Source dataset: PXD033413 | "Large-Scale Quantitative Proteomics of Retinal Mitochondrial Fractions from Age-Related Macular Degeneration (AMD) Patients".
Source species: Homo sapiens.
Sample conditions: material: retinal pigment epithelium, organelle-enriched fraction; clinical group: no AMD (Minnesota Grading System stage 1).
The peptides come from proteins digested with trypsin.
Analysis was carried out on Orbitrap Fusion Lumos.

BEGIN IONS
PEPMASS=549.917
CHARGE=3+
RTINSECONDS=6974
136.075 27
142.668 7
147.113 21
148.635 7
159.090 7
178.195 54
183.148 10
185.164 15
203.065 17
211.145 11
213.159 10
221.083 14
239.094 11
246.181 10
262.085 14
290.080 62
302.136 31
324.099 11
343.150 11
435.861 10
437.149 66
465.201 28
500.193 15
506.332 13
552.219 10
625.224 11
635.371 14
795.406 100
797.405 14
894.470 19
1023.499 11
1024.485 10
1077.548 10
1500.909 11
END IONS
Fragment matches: 147.11 y1 +K, 246.18 y2 +V, 506.33 y4 +FL, 635.37 y5 +E, 795.41 y6 +C(+57.02), 894.47 y7 +V, 203.07 b2 +SD, 302.14 b3 +V, 465.20 b4 +Y, 625.22 b5 +C(+57.02), 185.16 int LV-CO, 213.16 int LV, 262.09 int C(+57.02)E-CO, 290.08 int C(+57.02)E, 324.10 int YC(+57.02), 437.15 int C(+57.02)EF, 136.08 immonium Y
Likeliest peptide: SDVYC(+57.02)EVC(+57.02)EFLVK [firm, 99%]
Modified residues: carbamidomethylation on C5 and carbamidomethylation on C8; Chemical formula: C72H110N16O24S2; Calculated monoisotopic mass: 1646.7320 Da; Explained intensity: 68%; Backbone bonds with an ion: 10 of 12; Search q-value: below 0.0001; From protein: Prosaposin (PSAP, P07602); Organism: Homo sapiens; Neutral mass: 1646.729 Da